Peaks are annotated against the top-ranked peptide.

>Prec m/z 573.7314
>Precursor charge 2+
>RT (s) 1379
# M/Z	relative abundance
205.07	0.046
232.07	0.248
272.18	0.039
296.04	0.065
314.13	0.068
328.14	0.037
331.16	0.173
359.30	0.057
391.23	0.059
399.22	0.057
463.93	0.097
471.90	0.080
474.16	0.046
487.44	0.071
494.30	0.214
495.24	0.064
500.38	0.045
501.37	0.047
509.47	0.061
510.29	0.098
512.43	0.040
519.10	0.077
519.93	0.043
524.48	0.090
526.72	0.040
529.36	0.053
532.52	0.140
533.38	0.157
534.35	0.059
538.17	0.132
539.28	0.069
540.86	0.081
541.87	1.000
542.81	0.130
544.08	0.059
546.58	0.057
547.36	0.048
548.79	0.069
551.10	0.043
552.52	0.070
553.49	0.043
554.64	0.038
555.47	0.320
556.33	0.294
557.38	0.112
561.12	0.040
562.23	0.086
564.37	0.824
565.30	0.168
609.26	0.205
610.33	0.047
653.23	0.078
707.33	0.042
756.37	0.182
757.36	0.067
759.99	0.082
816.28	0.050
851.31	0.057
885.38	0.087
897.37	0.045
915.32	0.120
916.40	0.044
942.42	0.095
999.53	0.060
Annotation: {"205.07": "b2", "232.07": "y2", "314.13": "y3-NH3", "331.16": "y3", "391.23": "b4", "471.90": "y8++", "494.30": "y4", "495.24": "y4 isotope", "538.17": "b5", "564.37": "parent-H2O++", "609.26": "y5", "610.33": "y5 isotope", "653.23": "b6", "756.37": "y6", "757.36": "y6 isotope", "816.28": "b7", "885.38": "y7", "897.37": "b8-H2O", "915.32": "b8", "916.40": "b8 isotope", "942.42": "y8", "999.53": "y9"}
Likeliest peptide: M(+15.99)GGEM(+15.99)DYVGR [confident]
Modifications: oxidation on M1 and oxidation on M5
Molecular formula: C45H71N13O18S2
Matched intensity: 41%
Backbone bonds with an ion: 8 of 9
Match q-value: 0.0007
Measured neutral mass: 1145.448 Da
Order taken from the database: G9-R10

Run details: The sample was digested using trypsin. Fragmentation was carried out by CID, with LTQ Orbitrap Velos as the instrument. Fragment tolerance: 0.5 m/z.